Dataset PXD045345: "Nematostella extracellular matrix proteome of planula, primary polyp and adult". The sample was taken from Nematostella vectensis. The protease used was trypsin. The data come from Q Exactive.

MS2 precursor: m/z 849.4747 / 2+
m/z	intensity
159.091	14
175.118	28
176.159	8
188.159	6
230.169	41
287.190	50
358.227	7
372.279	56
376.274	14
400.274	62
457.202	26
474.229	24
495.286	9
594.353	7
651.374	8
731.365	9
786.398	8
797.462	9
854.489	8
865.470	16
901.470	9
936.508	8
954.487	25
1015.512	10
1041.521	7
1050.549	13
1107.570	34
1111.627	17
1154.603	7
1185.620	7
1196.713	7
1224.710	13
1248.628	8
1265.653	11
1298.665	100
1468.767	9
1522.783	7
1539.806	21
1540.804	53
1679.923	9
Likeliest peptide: (tmt)-GIP(ox)GLNGLSGIP(ox)GER - moderate, 75%
Neutral mass: 1696.935 Da
Peak labels:
159.091	14	unknown
175.118	28	y1
176.159	8	unknown
188.159	6	unknown
230.169	41	tag ion
287.190	50	b1
358.227	7	unknown
372.279	56	a2
376.274	14	unknown
400.274	62	b2
457.202	26	y4-NH3
474.229	24	y4
495.286	9	unknown
594.353	7	unknown
651.374	8	unknown
731.365	9	y7
786.398	8	unknown
797.462	9	b6
854.489	8	b7
865.470	16	unknown
901.470	9	y9
936.508	8	unknown
954.487	25	unknown
1015.512	10	y10
1041.521	7	unknown
1050.549	13	unknown
1107.570	34	unknown
1111.627	17	b10
1154.603	7	unknown
1185.620	7	y12
1196.713	7	a11
1224.710	13	b11
1248.628	8	unknown
1265.653	11	unknown
1298.665	100	y13
1468.767	9	unknown
1522.783	7	unknown
1539.806	21	unknown
1540.804	53	unknown
1679.923	9	unknown